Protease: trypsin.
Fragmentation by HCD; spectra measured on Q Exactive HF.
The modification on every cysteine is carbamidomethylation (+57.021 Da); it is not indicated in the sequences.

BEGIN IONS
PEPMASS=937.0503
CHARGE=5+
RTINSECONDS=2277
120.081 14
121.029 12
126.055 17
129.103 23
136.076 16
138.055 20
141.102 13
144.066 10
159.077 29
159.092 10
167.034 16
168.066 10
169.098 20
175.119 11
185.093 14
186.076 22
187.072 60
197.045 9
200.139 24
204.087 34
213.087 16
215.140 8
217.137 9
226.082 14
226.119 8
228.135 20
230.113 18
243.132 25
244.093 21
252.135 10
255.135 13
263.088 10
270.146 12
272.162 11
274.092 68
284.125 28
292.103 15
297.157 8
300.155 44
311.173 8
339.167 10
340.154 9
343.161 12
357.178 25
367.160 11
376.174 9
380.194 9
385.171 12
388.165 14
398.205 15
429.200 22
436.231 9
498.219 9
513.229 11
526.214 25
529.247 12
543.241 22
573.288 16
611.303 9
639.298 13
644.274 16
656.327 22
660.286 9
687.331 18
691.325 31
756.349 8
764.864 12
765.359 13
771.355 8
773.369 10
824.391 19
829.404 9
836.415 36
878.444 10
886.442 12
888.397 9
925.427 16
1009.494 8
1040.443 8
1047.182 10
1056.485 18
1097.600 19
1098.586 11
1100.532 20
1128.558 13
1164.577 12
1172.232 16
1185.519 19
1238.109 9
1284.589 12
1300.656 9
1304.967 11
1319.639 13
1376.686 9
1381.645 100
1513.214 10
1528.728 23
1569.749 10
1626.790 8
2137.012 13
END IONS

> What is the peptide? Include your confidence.
1) DALENIDPATQMMILNCIYFKGSWVNKFPVEMTHNHNFR, very high

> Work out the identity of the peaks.
1381.645: y11; 187.072: b2; 300.155: b3; 691.325: y11++; 159.077: a2; 284.125: internal-DPA; 357.178: internal-LEN; 526.214: b5-NH3; 243.132: internal-LE; 200.139: internal-NI-CO; 1528.728: y12; 656.327: b6; 543.241: b5; 429.200: b4; 244.093: internal-EN; 169.098: internal-PA; 228.135: internal-NI; 1100.532: y18++; 824.391: y6; 1185.519: y9; 230.113: internal-TQ; 1056.485: y8; 687.331: y5; 213.087: internal-DP; 573.288: y4; 925.427: y7; 136.076: immonium Y; 398.205: internal-PATQ; 226.082: internal-EN-H2O; 120.081: immonium F; 185.093: internal-DP-CO; 388.165: internal-LNC; 1319.639: y21++; 639.298: b6-NH3; 141.102: internal-PA-CO; 765.359: y12++ isotope; 270.146: internal-PAT; 385.171: internal-DPAT; 529.247: internal-PATQM; 764.864: y12++; 1164.577: y19++; 1284.589: y10; 343.161: internal-NID; 175.119: y1; 272.162: a3; 1513.214: b26++; 159.092: immonium W; 1569.749: y25++; 252.135: internal-PAT-H2O; 263.088: internal-MM; 339.167: internal-LEN-H2O; 660.286: internal-PATQMM; 1238.109: y20++; 376.174: internal-MMI; 436.231: y3; 756.349: y12-NH3++; 771.355: b7; 215.140: internal-LE-CO

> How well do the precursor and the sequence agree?
A theoretical m/z of 937.0508 puts the error at -0.5 ppm.

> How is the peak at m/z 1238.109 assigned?
Peak at m/z 1238.109, assigned y20++: the last 20 residues (FKGSWVNKFPVEMTHNHNFR), charge 2+.

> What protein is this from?
Heparin cofactor 2 (SERPIND1, P05546), residues 276 to 314.